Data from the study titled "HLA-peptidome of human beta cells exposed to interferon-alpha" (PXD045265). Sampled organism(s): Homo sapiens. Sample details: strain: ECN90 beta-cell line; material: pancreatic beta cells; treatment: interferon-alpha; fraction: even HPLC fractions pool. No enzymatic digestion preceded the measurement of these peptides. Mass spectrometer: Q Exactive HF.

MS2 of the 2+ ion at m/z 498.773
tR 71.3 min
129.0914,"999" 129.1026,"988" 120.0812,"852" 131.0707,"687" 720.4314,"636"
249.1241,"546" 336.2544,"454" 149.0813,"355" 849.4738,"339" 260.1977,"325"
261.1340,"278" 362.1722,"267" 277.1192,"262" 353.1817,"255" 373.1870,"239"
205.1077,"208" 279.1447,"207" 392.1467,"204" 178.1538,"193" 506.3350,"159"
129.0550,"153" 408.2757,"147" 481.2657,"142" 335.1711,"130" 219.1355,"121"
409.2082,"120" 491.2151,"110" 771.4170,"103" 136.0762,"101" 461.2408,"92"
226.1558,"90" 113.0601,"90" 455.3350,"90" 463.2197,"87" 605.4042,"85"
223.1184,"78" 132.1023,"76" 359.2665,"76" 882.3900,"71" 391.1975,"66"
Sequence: FEDVFVKI
Certainty: confident
Competing matches: none found
Monoisotopic mass: 995.5328 Da | Backbone bonds with an ion: 7 of 7 | Order not fixed by the main ion series: none
Fragment assignments:
132.1023 y(1)
260.1977 y(2)
359.2665 y(3)
506.3350 y(4)
605.4042 y(5)
720.4314 y(6)
849.4738 y(7)
277.1192 b(2)
392.1467 b(3)
491.2151 b(4)
249.1241 a(2)
463.2197 a(4)
362.1722 internal DVF
461.2408 internal DVFV
120.0812 immonium F